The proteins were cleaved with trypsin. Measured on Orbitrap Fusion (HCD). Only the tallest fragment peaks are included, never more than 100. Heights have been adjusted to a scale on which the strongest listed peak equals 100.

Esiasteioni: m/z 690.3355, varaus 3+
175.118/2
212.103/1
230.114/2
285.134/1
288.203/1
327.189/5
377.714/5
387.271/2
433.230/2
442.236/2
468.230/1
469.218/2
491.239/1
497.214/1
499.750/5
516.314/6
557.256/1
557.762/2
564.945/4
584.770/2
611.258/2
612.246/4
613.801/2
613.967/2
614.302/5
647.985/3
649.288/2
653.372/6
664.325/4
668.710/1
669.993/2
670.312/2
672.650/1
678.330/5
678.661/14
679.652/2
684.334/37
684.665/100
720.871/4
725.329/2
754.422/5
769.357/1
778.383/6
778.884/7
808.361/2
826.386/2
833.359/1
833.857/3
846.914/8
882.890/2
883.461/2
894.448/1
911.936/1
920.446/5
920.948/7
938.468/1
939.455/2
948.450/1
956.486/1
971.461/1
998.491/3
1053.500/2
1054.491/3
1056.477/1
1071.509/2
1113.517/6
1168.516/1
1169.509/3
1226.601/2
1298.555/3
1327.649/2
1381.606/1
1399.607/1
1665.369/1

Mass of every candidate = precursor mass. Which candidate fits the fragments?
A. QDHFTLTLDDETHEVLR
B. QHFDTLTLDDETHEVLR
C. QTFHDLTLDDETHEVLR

Answer: C
Ion matches (b and y): 21 for A, 21 for B and 25 for C.

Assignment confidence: confident
Ion assignments:
m/z 175.12: y1
m/z 288.20: y2
m/z 387.27: y3
m/z 516.31: y4
m/z 653.37: y5
m/z 327.19: y5++
m/z 754.42: y6
m/z 377.71: y6++
m/z 883.46: y7
m/z 442.24: y7++
m/z 998.49: y8
m/z 499.75: y8++
m/z 1113.52: y9
m/z 557.26: y9++
m/z 1226.60: y10
m/z 613.80: y10++
m/z 1327.65: y11
m/z 664.33: y11++
m/z 720.87: y12++
m/z 778.38: y13++
m/z 846.91: y14++
m/z 564.95: y14+++
m/z 920.45: y15++
m/z 613.97: y15+++
m/z 230.11: b2
m/z 956.49: b8
m/z 1071.51: b9
m/z 433.23: y7-H2O++
m/z 491.24: y8-NH3++
m/z 911.94: y15-NH3++
m/z 212.10: b2-H2O
m/z 497.21: b4-NH3
m/z 611.26: b5-H2O
m/z 612.25: b5-NH3
m/z 725.33: b6-NH3
m/z 938.47: b8-H2O
m/z 939.46: b8-NH3
m/z 1053.50: b9-H2O
m/z 1054.49: b9-NH3
m/z 1168.52: b10-H2O
m/z 1169.51: b10-NH3
m/z 584.77: b10-H2O++
m/z 1298.56: b11-NH3
m/z 649.29: b11-H2O++
m/z 1399.61: b12-NH3
m/z 833.36: b14-NH3++
m/z 882.89: b15-NH3++
m/z 684.33: p-H2O+++
m/z 684.67: p-NH3+++
m/z 285.13: internal-FH
m/z 557.76: y9++ 13C
m/z 778.88: y13++ 13C
m/z 920.95: y15++ 13C